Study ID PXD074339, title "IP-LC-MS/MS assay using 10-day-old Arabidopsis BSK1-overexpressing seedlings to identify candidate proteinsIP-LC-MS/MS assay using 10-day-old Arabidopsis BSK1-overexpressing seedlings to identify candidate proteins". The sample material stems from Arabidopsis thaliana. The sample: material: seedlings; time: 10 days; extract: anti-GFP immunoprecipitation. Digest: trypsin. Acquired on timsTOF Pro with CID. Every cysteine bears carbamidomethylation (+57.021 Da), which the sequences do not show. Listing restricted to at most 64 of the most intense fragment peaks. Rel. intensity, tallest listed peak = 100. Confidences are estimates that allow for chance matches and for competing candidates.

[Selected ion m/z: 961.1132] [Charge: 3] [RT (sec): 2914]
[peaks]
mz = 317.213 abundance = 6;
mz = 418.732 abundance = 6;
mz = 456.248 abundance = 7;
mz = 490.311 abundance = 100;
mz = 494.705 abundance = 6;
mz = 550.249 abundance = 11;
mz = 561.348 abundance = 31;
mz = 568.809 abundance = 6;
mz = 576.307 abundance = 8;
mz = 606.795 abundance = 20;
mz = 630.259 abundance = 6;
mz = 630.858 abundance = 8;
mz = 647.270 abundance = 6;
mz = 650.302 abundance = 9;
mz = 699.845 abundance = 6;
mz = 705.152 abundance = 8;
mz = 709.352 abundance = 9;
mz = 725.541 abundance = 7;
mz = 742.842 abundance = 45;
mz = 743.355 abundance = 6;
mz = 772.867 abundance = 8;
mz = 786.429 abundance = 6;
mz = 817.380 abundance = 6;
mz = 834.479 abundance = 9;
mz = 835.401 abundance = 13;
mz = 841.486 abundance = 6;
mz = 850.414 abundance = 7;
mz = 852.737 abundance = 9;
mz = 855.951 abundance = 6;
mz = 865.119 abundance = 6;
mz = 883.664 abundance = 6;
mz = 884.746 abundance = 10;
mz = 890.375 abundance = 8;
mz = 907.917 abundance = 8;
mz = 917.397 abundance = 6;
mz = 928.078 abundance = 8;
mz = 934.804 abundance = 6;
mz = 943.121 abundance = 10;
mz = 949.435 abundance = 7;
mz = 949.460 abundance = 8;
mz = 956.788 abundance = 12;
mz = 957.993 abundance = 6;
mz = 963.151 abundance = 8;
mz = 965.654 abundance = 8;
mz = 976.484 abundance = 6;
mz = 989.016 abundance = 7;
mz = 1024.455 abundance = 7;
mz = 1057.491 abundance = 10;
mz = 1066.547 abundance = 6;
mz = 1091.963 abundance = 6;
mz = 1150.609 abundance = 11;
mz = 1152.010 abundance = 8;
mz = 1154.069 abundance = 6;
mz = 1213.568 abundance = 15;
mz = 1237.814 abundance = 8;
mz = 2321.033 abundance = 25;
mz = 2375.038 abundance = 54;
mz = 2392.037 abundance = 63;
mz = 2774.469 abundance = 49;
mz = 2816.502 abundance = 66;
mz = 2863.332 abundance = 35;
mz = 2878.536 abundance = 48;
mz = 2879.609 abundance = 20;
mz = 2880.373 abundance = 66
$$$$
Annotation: y4 (490.311), b10++ (550.249), y5 (561.348), b11++ (606.795), b12++ (650.302), b14++ (742.842), y15++ (835.401), b19++ (1024.455), y10 (1150.609), b21-H2O++ (1152.010), b21 (2321.033), b22-NH3 (2375.038), b22 (2392.037)
Candidates, best first: {"ADAYSHDEPIISNASCTTNCLAPFVK": "90%"}
Modified residues: only the fixed ones
Elemental formula: C123H189N33O43S2
Explained intensity: 39%
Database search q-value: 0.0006
Observed mass: 2880.318 Da